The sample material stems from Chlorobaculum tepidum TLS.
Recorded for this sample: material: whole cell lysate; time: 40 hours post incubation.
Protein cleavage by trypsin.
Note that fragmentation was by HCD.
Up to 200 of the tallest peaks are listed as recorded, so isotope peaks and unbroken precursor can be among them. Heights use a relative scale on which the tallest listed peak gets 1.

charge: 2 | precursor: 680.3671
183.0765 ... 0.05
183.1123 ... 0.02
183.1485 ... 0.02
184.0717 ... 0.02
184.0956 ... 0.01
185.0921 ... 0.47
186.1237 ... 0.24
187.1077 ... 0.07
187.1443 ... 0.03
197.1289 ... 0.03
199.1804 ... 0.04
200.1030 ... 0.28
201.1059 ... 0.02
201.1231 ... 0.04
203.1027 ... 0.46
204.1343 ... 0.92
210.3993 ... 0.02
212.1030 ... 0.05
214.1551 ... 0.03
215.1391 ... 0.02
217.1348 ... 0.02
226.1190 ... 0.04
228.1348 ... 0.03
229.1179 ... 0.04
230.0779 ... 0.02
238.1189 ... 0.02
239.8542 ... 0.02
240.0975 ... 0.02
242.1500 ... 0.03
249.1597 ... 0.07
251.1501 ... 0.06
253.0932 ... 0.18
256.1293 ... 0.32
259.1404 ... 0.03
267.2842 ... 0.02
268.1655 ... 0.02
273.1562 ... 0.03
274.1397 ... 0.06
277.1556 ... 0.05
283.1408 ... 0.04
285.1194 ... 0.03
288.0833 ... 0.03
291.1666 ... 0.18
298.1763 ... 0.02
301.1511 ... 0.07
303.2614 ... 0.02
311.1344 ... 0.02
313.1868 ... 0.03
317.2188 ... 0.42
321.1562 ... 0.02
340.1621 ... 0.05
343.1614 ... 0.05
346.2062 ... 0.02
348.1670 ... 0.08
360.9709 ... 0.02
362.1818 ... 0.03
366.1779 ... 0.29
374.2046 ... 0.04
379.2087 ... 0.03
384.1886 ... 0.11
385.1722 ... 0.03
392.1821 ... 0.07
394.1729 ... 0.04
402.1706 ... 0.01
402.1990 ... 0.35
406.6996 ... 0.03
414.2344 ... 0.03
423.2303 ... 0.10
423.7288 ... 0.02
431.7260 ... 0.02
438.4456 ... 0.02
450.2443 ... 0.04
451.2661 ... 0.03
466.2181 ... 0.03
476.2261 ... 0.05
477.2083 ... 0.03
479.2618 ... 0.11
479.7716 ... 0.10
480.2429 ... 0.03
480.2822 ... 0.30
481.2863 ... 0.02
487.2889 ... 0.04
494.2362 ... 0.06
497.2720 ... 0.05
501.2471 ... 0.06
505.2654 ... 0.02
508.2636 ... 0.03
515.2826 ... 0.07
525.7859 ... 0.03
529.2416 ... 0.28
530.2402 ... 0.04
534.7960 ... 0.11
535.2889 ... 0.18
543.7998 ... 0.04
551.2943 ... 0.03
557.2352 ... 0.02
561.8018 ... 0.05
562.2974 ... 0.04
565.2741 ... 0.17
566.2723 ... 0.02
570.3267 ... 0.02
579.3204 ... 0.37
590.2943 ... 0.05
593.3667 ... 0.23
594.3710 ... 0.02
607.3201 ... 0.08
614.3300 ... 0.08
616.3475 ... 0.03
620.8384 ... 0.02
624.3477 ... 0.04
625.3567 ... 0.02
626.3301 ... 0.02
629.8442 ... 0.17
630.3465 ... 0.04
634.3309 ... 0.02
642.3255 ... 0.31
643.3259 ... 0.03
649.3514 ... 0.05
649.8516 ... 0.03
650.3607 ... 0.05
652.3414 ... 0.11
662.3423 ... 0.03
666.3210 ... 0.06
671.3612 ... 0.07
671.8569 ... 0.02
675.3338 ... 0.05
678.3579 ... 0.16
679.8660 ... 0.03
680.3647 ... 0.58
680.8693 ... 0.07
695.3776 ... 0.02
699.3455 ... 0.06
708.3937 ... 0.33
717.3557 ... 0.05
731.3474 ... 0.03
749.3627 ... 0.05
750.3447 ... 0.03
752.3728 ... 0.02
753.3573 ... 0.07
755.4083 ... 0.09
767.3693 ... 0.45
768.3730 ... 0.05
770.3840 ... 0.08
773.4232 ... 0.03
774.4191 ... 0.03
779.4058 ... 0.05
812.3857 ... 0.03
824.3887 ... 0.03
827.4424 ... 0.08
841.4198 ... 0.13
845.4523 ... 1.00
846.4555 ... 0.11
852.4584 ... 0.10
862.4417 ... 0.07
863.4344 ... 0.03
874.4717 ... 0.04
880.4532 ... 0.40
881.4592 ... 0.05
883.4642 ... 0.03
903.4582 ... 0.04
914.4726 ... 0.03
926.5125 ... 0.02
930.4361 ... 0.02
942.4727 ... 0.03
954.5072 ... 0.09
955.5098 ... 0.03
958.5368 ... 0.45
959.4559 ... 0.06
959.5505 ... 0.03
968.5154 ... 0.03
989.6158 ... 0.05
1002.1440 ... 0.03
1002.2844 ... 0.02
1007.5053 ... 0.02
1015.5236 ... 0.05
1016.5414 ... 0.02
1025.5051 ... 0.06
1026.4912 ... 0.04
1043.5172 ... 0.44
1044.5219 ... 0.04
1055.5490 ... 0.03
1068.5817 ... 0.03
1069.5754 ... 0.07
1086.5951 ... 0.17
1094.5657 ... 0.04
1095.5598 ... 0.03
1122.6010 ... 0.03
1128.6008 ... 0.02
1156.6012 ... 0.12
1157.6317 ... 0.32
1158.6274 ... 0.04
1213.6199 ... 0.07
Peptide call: TTAQIHDIYLGK (0.99)
Molecular formula: C61H98N16O19 | Calculated monoisotopic mass: 1358.7194 Da | Backbone bonds with an ion: 11 of 11 | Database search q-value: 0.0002 | Protein's organism: Chlorobaculum tepidum | Measured neutral mass: 1358.720 Da | Termini: one end was not made by the enzyme
Identified fragments: b2-H2O (185.0921), y2-H2O (186.1237), y2-NH3 (187.1077), AQ internal (200.1030), AQ internal M+1 (201.1059), DI-CO internal (201.1231), b2 (203.1027), y2 (204.1343), QI-CO internal (214.1551), DI internal (229.1179), QI internal (242.1500), IY-CO internal (249.1597), IH internal (251.1501), HD internal (253.0932), b3-H2O (256.1293), b3 (274.1397), IY internal (277.1556), TAQ-H2O internal (283.1408), TAQ internal (301.1511), AQI internal (313.1868), y3 (317.2188), IHD internal (366.1779), a4 (374.2046), QIH internal (379.2087), b7^2+ (384.1886), b4-NH3 (385.1722), DIY internal (392.1821), b4 (402.1990), TAQI internal (414.2344), y7^2+ (423.2303), y7^2+ M+1 (423.7288), b8-H2O^2+ (431.7260), AQIH internal (450.2443), IHDI internal (479.2618), y8^2+ (479.7716), y4 (480.2822), y4 M+1 (481.2863), a5 (487.2889), QIHD internal (494.2362), b5-H2O (497.2720), DIYL internal (505.2654), b5 (515.2826), HDIY internal (529.2416), HDIY internal M+1 (530.2402), y9-H2O^2+ (534.7960), y9-NH3^2+ (535.2889), y9^2+ (543.7998), y10^2+ (579.3204), y5 (593.3667), y5 M+1 (594.3710), b11^2+ (607.3201), y11-H2O^2+ (620.8384), a6 (624.3477), a6 M+1 (625.3567), y11^2+ (629.8442), y11^2+ M+1 (630.3465), b6-H2O (634.3309), b6 (652.3414), parent-H2O^2+ (671.3612), parent-H2O^2+ M+1 (671.8569), parent^2+ (680.3647), parent^2+ M+1 (680.8693), y6 (708.3937), b7-H2O (749.3627), b7-NH3 (750.3447), b7 (767.3693), b7 M+1 (768.3730), y7-H2O (827.4424), y7 (845.4523), y7 M+1 (846.4555), a8 (852.4584), b8-H2O (862.4417), b8-NH3 (863.4344), b8 (880.4532), b8 M+1 (881.4592), y8 (958.5368), a9 (1015.5236), b9-H2O (1025.5051), b9-NH3 (1026.4912), b9 (1043.5172), b9 M+1 (1044.5219), y9-H2O (1068.5817), y9-NH3 (1069.5754), y9 (1086.5951), a10 (1128.6008), b10 (1156.6012), y10 (1157.6317), y10 M+1 (1158.6274), b11 (1213.6199)